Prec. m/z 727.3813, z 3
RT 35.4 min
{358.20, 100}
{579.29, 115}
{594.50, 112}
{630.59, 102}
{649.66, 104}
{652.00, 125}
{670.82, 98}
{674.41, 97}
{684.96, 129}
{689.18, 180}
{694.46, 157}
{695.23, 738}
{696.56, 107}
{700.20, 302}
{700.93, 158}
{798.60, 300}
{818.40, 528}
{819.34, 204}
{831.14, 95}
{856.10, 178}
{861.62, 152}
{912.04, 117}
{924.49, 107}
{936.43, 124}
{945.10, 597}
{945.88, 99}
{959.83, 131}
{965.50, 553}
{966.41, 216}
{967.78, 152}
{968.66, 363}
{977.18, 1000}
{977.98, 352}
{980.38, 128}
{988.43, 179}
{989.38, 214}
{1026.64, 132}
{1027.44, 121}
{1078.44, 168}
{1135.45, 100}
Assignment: (+57.02)-AVNQDKKNM(+15.99)LFSGTNIAAGK - 80%
Measured neutral mass: 2179.122 Da
Fragment assignments: 674.41 is y7+; 818.40 is y9+; 965.50 is y10+; 1078.44 is y11+; 670.82 is y13++; 798.60 is y15++; 856.10 is y16++; 977.18 is y18++; 652.00 is y18+++; 1026.64 is y19++; 684.96 is y19+++; 861.62 is b15++; 989.38 is b18++; 695.23 is b6-H2O+; 819.34 is y9+ iso1; 966.41 is y10+ iso1

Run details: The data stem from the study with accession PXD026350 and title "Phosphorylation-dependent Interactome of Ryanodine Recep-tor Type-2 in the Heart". This sample is of Mus musculus origin. Experimental condition: material: heart ventricle lysate. The digestion used trypsin. The mass spectrometer used was LTQ Orbitrap Discovery, with CID as the fragmentation method. Fragments were measured at unit resolution, so match them within 0.5 m/z.